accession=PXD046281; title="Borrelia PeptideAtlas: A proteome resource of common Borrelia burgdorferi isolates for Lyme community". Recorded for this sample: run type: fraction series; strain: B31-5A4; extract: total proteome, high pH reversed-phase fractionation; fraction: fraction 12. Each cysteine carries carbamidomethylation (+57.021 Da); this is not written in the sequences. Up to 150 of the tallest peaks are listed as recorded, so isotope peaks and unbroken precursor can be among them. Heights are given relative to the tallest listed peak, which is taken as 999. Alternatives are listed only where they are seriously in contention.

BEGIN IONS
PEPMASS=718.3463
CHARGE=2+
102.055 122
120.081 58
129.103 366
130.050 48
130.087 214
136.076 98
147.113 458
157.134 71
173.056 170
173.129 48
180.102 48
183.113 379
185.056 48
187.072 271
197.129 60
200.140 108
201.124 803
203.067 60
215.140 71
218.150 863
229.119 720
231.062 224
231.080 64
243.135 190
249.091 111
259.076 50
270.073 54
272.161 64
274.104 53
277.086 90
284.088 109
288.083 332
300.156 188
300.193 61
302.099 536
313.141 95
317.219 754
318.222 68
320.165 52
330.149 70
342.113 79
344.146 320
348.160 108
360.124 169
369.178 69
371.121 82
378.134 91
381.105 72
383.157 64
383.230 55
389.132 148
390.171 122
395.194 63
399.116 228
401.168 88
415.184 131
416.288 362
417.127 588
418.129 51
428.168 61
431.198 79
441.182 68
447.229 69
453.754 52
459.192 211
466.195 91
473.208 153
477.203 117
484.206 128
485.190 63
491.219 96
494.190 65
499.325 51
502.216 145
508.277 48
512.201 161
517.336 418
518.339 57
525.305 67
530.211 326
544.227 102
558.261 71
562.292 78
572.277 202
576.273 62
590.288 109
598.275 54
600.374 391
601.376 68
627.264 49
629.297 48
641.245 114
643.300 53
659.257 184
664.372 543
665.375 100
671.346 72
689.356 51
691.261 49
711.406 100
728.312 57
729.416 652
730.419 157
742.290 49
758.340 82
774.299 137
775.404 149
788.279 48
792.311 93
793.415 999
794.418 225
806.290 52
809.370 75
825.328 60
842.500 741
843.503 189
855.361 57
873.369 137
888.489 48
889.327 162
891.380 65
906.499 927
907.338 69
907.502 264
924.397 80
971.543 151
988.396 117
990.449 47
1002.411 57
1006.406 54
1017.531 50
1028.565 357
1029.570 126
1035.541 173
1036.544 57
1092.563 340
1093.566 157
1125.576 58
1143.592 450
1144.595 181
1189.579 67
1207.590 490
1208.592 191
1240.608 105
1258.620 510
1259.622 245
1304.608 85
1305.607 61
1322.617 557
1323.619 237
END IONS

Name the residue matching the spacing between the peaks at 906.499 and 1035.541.
Delta = 129.042; match: glutamate (E) (residue mass 129.043).

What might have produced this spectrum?
IDDGELEM(ox)TVVAK
P(correct): 90%

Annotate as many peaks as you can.
793.415  y7
906.499  y8
218.150  y2
201.124  a2
317.219  y3
842.500  y8-CH4SO
229.119  b2
729.416  y7-CH4SO
417.127  int DDGE
1322.617  y12
664.372  y6
302.099  int DGE
1258.620  y12-CH4SO
1207.590  y11
147.113  y1
1143.592  y11-CH4SO
517.336  y5
600.374  y6-CH4SO
129.103  y1-H2O
416.288  y4
1028.565  y10-CH4SO
1092.563  y10
288.083  int DDG
530.211  b5
344.146  b3
187.072  int GE
907.502  y8 iso1
1259.622  y12-CH4SO iso1
1323.619  y12 iso1
794.418  y7 iso1
231.062  int DD
130.087  y1-NH3
1208.592  y11 iso1
243.135  int EL
843.503  y8-CH4SO iso1
300.156  int GEL
1144.595  y11-CH4SO iso1
1035.541  y9
173.056  int DG
360.124  int EM(ox)T-H2O
512.201  b5-H2O
730.419  y7-CH4SO iso1
1093.566  y10 iso1
971.543  y9-CH4SO
775.404  y7-H2O
502.216  a5
415.184  int DGEL
1029.570  y10-CH4SO iso1
102.055  imm(E)
390.171  int LEM(ox)
477.203  int EM(ox)TV
249.091  int M(ox)T
284.088  int DGE-H2O
200.140  y2-H2O
348.160  int M(ox)TV
665.375  y6 iso1
491.219  int LEM(ox)T
378.134  int EM(ox)T
277.086  int EM(ox)
401.168  b4
1304.608  y12-H2O
215.140  int EL-CO
330.149  int M(ox)TV-H2O
447.229  int M(ox)TVV
318.222  y3 iso1
601.376  y6-CH4SO iso1
1189.579  y11-H2O
383.157  b4-H2O
231.080  int M(ox)T-H2O
1305.607  y12-H2O iso1
300.193  y3-NH3
203.067  int DD-CO
1002.411  b9-H2O
1036.544  y9 iso1
518.339  y5 iso1
643.300  b6
453.754  y8++
499.325  y5-H2O
418.129  int DDGE iso1
1017.531  y9-H2O
259.076  int EM(ox)-H2O
888.489  y8-H2O